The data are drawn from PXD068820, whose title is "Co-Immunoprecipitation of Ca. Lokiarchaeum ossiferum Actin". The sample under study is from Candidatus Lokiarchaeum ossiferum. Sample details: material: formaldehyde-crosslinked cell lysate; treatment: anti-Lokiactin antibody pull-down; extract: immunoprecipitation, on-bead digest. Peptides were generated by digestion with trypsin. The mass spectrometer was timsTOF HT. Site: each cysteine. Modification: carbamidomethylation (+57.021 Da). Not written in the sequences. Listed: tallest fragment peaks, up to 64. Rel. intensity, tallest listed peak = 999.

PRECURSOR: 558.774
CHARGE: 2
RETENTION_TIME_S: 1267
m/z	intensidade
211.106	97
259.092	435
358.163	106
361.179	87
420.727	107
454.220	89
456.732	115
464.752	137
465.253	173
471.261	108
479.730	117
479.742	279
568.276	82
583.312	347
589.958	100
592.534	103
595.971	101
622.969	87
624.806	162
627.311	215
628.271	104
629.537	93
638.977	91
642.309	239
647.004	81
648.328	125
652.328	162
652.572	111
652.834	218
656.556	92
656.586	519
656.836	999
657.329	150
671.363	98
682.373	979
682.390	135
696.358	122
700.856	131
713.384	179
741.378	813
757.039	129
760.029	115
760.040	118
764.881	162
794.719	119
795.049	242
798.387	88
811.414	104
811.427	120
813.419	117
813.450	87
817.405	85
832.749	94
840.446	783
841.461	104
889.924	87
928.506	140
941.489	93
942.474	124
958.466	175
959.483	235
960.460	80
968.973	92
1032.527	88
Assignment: SAPKEEVVEE [highly likely, 90%]
PTMs: none
Elemental formula: C47H77N11O20
Calculated mass: 1115.5346 Da
Matched intensity: 37%
Bond coverage: 4 of 9
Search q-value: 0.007
Species: Candidatus Lokiarchaeum
Order taken from the database: S1-A2, P3-E6
Labelled peaks:
y_8 958.466
y_8^2+ 479.742
b_6 642.309
b_7 741.378
b_8 840.446
b_8^2+ 420.727
y_2-18 259.092
y_3-18 358.163
a_7 713.384
int. PKEEV 583.312
int. PKEEVV 682.373